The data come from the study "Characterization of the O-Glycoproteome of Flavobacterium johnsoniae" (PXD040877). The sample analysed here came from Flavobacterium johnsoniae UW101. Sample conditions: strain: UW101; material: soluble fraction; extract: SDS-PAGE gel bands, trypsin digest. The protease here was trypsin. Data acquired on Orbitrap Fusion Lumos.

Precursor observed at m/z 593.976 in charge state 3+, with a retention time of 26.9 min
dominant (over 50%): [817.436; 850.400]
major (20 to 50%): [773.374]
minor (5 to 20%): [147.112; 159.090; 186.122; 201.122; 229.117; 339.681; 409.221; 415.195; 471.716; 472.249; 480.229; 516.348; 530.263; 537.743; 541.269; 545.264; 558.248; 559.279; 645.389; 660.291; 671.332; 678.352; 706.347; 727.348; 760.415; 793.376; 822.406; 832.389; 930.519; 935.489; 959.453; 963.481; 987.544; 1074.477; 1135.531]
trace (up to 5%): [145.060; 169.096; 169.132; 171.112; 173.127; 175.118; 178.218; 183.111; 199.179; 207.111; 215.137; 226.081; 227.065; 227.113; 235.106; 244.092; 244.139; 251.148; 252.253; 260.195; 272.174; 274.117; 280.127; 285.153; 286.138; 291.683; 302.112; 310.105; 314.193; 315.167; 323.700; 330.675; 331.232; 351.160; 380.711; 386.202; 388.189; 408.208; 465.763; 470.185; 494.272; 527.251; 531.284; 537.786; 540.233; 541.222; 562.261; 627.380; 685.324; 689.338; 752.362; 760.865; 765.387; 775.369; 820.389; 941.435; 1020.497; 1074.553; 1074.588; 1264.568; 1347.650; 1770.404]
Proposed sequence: SRIDSFSGIGDEK[Carbamidomethyl]ALK [0.90]
PTMs: carbamidomethylation on K13; Neutral mass: 1778.906 Da
Ion assignments: 850.400 [b8], 817.436 [y7], 706.347 [b6], 559.279 [b5], 147.112 [y1], 645.389 [y5], 822.406 [a8], 760.415 [y6], 987.544 [y9], 832.389 [b8-H2O], 678.352 [a6], 472.249 [b4], 516.348 [y4], 963.481 [b9], 201.122 [internal-ID-CO], 935.489 [a9], 793.376 [b7], 409.221 [y7^2+], 229.117 [internal-ID], 930.519 [y8], 1135.531 [b11], 541.269 [b5-H2O], 207.111 [internal-SF-CO], 775.369 [b7-H2O], 235.106 [internal-SF], 627.380 [y5-H2O], 765.387 [a7], 386.202 [internal-EK[Carbamidomethyl]A], 314.193 [y5-H2O^2+], 260.195 [y2], 331.232 [y3], 171.112 [internal-GI], 465.763 [y8^2+], 1264.568 [b12], 388.189 [b7-H2O^2+], 1020.497 [b10], 531.284 [a5], 227.113 [b2-NH3], 537.786 [y10^2+], 244.139 [b2], 760.865 [b14^2+], 494.272 [y9^2+], 380.711 [y6^2+], 145.060 [internal-SG], 286.138 [internal-IGD], 315.167 [internal-EK[Carbamidomethyl]]